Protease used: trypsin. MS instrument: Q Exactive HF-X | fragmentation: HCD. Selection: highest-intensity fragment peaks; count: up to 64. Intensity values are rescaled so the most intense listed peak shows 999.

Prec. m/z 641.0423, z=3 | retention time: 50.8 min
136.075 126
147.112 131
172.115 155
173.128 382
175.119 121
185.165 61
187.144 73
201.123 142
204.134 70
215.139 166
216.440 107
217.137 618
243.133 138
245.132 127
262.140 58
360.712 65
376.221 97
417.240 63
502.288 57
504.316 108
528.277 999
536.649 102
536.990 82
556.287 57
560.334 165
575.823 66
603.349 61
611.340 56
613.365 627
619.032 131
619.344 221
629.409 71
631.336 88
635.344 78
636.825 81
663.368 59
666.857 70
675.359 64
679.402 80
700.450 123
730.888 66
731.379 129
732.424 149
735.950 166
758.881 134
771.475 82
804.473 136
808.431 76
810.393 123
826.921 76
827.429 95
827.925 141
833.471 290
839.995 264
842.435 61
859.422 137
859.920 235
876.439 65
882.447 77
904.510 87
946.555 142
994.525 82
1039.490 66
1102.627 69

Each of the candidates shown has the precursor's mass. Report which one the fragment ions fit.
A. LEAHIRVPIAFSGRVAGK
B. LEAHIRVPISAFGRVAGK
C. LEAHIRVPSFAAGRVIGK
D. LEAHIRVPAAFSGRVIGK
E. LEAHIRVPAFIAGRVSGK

LEAHIRVPSFAAGRVIGK, choice C. Ion matches (b and y): 10 for A, 10 for B, 17 for C, 13 for D and 11 for E.

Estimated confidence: 99%
Interpreted peaks: y16^2+ 839.995; y14^2+ 735.950; a2 215.139; y16^3+ 560.334; b2 243.133; y15^2+ 804.473; y1 147.112; y7 700.450; y17^2+ 904.510; y8 771.475; y13^2+ 679.402; y6 629.409; b13-NH3^2+ 666.857; y2 204.134; y11 1102.627; b10^2+ 575.823; b6^2+ 360.712; b13^2+ 675.359; y17^3+ 603.349; b9^2+ 502.288; b11^2+ 611.340